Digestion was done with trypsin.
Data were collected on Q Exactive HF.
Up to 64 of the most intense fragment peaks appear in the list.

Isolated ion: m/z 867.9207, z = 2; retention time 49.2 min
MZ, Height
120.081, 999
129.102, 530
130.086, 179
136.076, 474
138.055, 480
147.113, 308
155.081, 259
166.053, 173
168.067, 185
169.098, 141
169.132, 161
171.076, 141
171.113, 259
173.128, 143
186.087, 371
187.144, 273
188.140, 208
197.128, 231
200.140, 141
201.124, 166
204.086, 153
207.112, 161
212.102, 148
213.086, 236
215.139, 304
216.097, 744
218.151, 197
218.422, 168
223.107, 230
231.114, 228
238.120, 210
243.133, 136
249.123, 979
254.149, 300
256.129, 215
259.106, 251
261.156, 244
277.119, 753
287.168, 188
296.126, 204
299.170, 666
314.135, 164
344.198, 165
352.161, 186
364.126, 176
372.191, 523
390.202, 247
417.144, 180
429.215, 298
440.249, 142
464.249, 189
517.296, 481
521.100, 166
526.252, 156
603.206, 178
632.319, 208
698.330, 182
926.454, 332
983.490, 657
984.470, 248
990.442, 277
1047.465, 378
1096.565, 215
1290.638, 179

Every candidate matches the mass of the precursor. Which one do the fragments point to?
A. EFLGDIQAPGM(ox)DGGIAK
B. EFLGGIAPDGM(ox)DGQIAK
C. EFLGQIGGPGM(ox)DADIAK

C (EFLGQIGGPGM(ox)DADIAK). The counts of b and y ions that match are 4 for A, 5 for B and 8 for C.

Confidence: 0.98
Fragment ions: 147.11: y1 +K, 218.15: y2 +A, 517.30: y5 +ADI, 632.32: y6 +D, 990.44: y10, 1047.47: y11 +G, 277.12: b2 +EF, 390.20: b3 +L, 129.10: y1-H2O, 130.09: y1-NH3, 200.14: y2-H2O, 201.12: y2-NH3, 926.45: y10-CH4SO, 1096.57: y12-CH4SO, 259.11: b2-H2O, 372.19: b3-H2O, 429.22: b4-H2O, 249.12: a2, 212.10: int GGP, 299.17: int LGQ, 417.14: int PGM(ox)D, 603.21: int PGM(ox)DAD, 120.08: imm. F